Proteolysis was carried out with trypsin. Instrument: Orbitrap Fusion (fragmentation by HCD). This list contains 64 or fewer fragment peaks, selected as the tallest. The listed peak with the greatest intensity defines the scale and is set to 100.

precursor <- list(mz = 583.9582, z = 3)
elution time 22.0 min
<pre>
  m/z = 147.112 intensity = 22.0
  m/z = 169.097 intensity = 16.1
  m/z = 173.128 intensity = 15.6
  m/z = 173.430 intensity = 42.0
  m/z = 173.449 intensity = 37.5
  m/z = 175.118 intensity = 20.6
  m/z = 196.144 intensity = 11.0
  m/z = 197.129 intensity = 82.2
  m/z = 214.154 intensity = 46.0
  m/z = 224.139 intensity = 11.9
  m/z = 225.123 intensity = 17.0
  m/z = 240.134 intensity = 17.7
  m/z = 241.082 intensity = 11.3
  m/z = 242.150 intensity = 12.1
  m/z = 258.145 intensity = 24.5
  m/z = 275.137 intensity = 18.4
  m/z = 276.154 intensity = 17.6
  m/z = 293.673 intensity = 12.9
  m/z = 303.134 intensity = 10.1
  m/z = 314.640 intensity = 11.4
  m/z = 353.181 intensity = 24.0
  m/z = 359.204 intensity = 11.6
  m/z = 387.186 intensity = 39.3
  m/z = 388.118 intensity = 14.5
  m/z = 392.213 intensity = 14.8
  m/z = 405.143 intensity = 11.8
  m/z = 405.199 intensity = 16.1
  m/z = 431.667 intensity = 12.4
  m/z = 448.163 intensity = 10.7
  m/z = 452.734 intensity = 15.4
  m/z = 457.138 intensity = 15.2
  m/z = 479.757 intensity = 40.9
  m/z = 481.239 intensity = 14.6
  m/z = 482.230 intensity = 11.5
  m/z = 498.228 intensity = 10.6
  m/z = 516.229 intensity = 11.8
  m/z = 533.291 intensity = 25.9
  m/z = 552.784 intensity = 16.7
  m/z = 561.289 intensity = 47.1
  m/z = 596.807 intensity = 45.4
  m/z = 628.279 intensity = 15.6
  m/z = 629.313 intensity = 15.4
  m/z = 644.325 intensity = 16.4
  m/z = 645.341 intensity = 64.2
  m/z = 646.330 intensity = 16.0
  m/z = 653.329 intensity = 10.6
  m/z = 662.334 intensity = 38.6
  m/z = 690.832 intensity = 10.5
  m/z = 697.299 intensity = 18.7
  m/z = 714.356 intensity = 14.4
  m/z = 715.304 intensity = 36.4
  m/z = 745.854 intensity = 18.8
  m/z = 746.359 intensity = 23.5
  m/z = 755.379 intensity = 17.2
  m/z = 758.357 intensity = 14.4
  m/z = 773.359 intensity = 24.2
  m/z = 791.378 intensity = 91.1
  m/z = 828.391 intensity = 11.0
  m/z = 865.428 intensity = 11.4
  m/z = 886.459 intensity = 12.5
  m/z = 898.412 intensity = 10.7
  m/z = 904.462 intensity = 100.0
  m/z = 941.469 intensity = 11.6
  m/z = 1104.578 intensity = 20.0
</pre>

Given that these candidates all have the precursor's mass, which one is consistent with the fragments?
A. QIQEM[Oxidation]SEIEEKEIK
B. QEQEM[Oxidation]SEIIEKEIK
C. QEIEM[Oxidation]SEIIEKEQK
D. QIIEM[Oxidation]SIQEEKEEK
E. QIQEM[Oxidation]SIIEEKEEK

Option E. How many b and y ions does each candidate match? 5 for A, 1 for B, 1 for C, 7 for D and 11 for E.

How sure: very strong
Fragment matches: 904.462 -> y7 | 791.378 -> y6 | 214.154 -> a2 | 387.186 -> y3-H2O | 662.334 -> y5 | 715.304 -> b6-H2O | 533.291 -> y4 | 258.145 -> y2-H2O | 773.359 -> y6-H2O | 353.181 -> b3-NH3 | 746.359 -> y12-H2O(2+) isotope | 147.112 -> y1 | 1104.578 -> y9 | 745.854 -> y12-H2O(2+) | 276.154 -> y2 | 225.123 -> b2-NH3 | 644.325 -> y5-H2O | 405.199 -> y3 | 628.279 -> b5-H2O | 452.734 -> y7(2+) | 481.239 -> b4-H2O | 886.459 -> y7-H2O | 242.150 -> b2 | 224.139 -> b2-H2O | 405.143 -> int QEM[Oxidation] | 516.229 -> int EEKE | 941.469 -> b8-H2O | 828.391 -> b7-H2O | 690.832 -> y11(2+)